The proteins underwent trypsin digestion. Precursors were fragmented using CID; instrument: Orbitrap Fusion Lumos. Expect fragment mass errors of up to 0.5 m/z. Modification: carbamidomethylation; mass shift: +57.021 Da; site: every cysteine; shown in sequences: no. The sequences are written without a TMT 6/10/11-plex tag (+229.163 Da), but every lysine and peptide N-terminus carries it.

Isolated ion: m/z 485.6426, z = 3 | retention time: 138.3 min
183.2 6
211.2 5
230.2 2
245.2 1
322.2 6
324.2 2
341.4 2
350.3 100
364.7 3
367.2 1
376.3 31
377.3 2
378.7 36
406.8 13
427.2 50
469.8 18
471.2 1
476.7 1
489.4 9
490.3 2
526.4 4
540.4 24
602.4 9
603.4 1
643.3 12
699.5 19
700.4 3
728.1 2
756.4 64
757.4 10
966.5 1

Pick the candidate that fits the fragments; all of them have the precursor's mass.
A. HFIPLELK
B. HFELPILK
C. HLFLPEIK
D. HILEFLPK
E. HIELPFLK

B fits best. Count the b and y ions that match: 7 for A, 16 for B, 6 for C, 3 for D and 6 for E.

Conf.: 99%
Matched peaks: 376.3 is y1, 489.4 is y2, 602.4 is y3, 699.5 is y4, 350.3 is y4(2+), 406.8 is y5(2+), 643.3 is b3, 322.2 is b3(2+), 756.4 is b4, 378.7 is b4(2+), 427.2 is b5(2+), 966.5 is b6, 540.4 is b7(2+), 377.3 is y1+i, 490.3 is y2+i, 603.4 is y3+i, 700.4 is y4+i, 757.4 is b4+i